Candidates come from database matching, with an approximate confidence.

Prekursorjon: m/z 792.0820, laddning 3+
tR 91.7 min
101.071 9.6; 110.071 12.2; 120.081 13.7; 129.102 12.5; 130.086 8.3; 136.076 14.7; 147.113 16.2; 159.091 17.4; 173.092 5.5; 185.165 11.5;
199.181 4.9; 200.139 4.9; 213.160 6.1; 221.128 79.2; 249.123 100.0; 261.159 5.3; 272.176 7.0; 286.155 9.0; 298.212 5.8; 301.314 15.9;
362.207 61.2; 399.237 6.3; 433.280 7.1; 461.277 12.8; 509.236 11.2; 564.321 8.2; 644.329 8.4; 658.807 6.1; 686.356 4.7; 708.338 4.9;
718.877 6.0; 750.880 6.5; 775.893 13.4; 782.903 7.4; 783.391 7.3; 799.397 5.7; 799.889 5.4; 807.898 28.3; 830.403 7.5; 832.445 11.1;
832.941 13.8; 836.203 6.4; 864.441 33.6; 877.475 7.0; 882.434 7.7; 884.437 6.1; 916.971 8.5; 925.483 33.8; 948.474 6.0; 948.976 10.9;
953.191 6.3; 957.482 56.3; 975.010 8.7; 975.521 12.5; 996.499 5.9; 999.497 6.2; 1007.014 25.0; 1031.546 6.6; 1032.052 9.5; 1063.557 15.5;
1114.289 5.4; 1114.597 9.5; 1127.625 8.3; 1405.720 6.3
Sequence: TFLVWINEEDHLRVISM[+15.9949]QK, 0.99
Modifications: oxidation on M17
Formula: C107H168N28O31S
Precursor error: +3.8 ppm
Share of listed intensity explained: 75%
Cleavages seen: 10 of 18
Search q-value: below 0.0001
Residues the ladder does not order: T1-F2, E9-D10, H11-I15, S16-Q18
Peak annotations: b2 = 249.123; a2 = 221.128; b3 = 362.207; y15++ = 957.482; y15-CH4SO++ = 925.483; y14++ = 864.441; y13++ = 807.898; y16++ = 1007.014; imm W = 159.091; y1 = 147.113; y17++ = 1063.557; y14-CH4SO++ isotope = 832.941; imm F = 120.081; b4 = 461.277; y1-H2O = 129.102; imm H = 110.071; internal LV-CO = 185.165; y4 = 509.236; y14-CH4SO++ = 832.445; y15-NH3++ = 948.976; imm Q = 101.071; internal VW = 286.155; y16-CH4SO++ = 975.010; y9 = 1127.625; y1-NH3 = 130.086; y9++ = 564.321; a4 = 433.280; y12++ = 750.880; internal LVW = 399.237; internal LV = 213.160; y15-H2O++ = 948.474; y12-CH4SO++ = 718.877; internal FL = 261.159; y11++ = 686.356

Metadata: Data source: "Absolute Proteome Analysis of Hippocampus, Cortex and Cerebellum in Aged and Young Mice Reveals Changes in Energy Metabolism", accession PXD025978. Organism of origin: Mus musculus. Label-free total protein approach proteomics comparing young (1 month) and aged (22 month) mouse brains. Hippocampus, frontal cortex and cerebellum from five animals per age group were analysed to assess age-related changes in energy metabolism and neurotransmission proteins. Recorded for this sample: strain: C57BL/10J; extract: SDS lysate, MED FASP LysC and trypsin digest. For digestion, trypsin was used. Measured on Q Exactive HF (HCD).